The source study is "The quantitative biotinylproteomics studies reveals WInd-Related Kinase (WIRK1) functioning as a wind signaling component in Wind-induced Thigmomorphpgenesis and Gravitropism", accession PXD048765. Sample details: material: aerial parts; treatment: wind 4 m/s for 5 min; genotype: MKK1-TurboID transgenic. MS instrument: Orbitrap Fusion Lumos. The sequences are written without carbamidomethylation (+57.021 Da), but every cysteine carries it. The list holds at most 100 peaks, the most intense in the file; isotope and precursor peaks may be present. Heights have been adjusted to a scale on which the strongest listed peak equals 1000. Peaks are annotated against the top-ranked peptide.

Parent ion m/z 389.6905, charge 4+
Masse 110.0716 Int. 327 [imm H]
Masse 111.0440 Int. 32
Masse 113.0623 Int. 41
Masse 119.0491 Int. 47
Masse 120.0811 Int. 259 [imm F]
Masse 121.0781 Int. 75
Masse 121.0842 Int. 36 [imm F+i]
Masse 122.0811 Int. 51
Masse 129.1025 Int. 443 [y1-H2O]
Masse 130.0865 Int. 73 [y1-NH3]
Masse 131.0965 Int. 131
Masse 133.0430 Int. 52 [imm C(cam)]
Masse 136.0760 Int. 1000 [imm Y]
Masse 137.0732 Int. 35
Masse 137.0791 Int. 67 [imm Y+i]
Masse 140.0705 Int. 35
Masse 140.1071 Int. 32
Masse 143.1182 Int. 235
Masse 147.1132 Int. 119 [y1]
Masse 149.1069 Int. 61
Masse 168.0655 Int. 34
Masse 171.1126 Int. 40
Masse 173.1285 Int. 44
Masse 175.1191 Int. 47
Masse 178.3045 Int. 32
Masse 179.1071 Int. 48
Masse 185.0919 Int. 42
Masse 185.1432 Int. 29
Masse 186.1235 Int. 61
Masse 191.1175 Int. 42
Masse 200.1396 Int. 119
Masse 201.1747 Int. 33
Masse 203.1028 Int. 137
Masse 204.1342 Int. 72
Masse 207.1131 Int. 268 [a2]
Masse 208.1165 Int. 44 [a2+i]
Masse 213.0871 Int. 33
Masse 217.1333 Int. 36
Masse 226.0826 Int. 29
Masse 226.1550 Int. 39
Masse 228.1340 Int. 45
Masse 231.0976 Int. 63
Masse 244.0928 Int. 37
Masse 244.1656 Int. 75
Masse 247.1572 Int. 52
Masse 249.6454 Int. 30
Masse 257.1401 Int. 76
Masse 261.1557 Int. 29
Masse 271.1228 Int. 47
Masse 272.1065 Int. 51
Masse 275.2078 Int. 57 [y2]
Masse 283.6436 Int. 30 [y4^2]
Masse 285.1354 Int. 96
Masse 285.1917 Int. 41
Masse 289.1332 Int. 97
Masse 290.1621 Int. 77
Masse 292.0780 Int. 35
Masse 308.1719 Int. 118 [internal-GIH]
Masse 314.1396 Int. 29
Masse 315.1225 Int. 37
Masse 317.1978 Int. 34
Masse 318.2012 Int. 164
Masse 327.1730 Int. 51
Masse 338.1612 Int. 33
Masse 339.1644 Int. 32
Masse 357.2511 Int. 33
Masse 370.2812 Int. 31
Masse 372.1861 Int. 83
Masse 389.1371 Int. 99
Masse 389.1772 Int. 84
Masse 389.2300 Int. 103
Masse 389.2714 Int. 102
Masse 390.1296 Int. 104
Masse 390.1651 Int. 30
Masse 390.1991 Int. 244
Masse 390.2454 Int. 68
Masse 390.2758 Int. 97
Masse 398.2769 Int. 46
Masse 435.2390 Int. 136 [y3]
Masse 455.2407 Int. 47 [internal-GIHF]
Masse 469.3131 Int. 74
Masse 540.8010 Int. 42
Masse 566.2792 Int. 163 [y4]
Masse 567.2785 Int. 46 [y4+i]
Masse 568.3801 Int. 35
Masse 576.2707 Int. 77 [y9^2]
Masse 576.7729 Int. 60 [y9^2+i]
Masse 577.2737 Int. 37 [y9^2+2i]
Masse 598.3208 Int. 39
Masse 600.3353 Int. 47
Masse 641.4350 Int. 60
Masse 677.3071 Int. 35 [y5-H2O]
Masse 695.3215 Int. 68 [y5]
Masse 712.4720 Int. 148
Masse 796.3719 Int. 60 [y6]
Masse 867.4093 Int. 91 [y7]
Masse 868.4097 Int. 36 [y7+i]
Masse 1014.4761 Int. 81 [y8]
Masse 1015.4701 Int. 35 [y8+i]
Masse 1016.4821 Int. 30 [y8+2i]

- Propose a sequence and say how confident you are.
  AYGIHFATEMCKK
Probability correct: 0.99
Alternatives: none

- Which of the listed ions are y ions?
  y1, y2, y3, y4, y5, y6, y7, y8 and y9.